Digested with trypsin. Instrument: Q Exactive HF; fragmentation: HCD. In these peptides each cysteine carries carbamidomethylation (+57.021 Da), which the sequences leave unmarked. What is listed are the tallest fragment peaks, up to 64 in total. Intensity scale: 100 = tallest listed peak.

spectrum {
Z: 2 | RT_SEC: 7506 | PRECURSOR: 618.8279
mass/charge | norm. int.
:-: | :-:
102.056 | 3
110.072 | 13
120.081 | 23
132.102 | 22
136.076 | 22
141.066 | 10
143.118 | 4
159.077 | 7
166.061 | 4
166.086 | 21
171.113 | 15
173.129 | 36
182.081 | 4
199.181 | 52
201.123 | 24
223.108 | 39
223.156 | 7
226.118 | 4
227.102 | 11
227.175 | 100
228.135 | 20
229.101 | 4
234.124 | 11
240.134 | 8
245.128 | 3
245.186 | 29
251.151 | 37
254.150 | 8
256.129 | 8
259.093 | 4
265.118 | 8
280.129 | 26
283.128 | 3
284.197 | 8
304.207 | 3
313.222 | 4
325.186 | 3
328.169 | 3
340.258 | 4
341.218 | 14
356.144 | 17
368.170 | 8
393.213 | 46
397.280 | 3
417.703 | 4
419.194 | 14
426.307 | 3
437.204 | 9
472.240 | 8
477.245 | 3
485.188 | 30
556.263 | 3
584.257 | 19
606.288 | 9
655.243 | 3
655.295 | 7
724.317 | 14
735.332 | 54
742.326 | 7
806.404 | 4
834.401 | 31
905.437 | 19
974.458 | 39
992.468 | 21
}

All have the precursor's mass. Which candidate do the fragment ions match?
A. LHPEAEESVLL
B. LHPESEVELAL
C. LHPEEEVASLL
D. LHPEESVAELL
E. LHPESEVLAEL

Answer: C

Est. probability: 0.99
Ion assignments: 102.06: immonium E, 110.07: immonium H, 132.10: y1, 223.16: a2, 227.18: y2-H2O, 245.19: y2, 251.15: b2, 356.14: internal PEE, 368.17: b6++, 417.70: b7++, 477.25: b4, 485.19: internal PEEE, 584.26: internal PEEEV, 606.29: b5, 655.30: internal PEEEVA, 735.33: b6, 806.40: a7, 834.40: b7, 905.44: b8, 974.46: b9-H2O, 992.47: b9